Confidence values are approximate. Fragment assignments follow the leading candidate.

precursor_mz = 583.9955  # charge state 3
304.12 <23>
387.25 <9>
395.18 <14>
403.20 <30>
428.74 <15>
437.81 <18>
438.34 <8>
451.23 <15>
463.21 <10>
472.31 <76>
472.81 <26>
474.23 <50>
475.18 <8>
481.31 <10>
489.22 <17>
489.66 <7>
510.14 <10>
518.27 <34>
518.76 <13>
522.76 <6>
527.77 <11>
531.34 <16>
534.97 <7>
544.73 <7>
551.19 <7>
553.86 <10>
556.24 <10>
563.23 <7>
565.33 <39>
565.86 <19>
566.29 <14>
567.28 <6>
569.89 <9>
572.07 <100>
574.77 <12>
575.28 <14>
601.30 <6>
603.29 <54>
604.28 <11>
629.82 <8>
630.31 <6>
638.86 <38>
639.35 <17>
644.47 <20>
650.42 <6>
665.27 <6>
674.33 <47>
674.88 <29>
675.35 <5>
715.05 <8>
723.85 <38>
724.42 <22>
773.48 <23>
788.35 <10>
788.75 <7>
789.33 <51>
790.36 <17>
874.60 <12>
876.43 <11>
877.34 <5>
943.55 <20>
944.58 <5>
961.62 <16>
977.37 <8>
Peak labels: 304.12 = y2 +ER; 403.20 = y3 +V; 474.23 = y4 +A; 603.29 = y5 +E; 789.33 = y6 +W; 395.18 = y6++; 876.43 = y7 +S; 977.37 = y8 +T; 489.22 = y8++; 553.86 = y9++ +E; 531.34 = b2 +(tmtpro)-LL; 644.47 = b3 +L; 773.48 = b4 +E; 874.60 = b5 +T; 961.62 = b6 +S; 481.31 = b6++; 574.77 = b7++ +W; 638.86 = b8++ +E; 674.33 = b9++ +A; 723.85 = b10++ +V; 788.35 = b11++ +E; 544.73 = y9-H2O++; 601.30 = y10-H2O++; 943.55 = b6-H2O; 472.31 = b6-H2O++; 565.33 = b7-H2O++; 629.82 = b8-H2O++; 715.05 = b10-H2O++; 475.18 = y4 M+1; 604.28 = y5 M+1; 790.36 = y6 M+1; 877.34 = y7 M+1; 944.58 = b6-H2O M+1
Assignment: (tmtpro)-LLLETSWEAVER
Certainty: 99%
Mods: a TMTpro tag on the N-terminus
Monoisotopic mass: 1748.9633 Da
Error: +0.8 ppm
Intensity explained: 60%
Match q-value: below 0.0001
Neutral mass: 1748.965 Da

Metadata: Sample species: Streptomyces formicae. The digest was prepared with trypsin. Fragment spectra were generated by CID and measured on Orbitrap Eclipse. Fragments were measured at unit resolution, so match them within 0.5 m/z.